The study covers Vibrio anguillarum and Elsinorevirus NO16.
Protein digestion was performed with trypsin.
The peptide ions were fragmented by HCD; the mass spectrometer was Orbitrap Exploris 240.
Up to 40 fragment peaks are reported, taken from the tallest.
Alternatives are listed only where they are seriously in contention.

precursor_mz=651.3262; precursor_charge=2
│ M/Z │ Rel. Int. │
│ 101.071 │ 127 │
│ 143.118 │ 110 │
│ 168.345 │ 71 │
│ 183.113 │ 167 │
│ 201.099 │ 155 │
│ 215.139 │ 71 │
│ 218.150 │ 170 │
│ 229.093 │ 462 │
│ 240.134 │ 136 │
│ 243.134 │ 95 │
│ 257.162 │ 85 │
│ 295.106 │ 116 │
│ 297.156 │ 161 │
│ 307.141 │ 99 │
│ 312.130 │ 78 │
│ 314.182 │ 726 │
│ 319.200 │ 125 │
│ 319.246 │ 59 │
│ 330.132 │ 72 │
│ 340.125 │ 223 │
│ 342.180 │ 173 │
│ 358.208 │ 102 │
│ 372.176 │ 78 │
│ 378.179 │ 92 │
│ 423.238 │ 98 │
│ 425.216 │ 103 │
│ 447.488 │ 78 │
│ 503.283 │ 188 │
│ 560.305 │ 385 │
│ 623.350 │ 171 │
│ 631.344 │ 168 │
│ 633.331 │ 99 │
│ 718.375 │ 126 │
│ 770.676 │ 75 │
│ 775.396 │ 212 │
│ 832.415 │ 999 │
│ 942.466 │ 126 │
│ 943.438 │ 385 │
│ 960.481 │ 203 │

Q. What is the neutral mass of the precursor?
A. 1300.638 Da [(m/z − 1.00728) × 2].

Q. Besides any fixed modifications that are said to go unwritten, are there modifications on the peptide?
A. No, none.

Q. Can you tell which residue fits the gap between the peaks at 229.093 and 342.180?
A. Gap 113.087: leucine or isoleucine (L/I), residue mass 113.084.

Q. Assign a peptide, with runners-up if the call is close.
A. GGGGLQGGSAGPSTAK 99%

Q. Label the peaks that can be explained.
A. 101.071 is imm(Q), 201.099 is a4, 218.150 is y2, 229.093 is b4, 314.182 is a5, 319.200 is y3, 342.180 is b5, 503.283 is y5, 560.305 is y6, 631.344 is y7, 718.375 is y8, 775.396 is y9, 832.415 is y10, 942.466 is y11-H2O, 943.438 is y11-NH3, 960.481 is y11

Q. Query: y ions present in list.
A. y2, y3, y5, y6, y7, y8, y9, y10 and y11.

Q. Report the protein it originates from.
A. Uncharacterized protein (EAY07_15845, A0AAW4AYI9, Vibrio anguillarum), residues 10 to 25.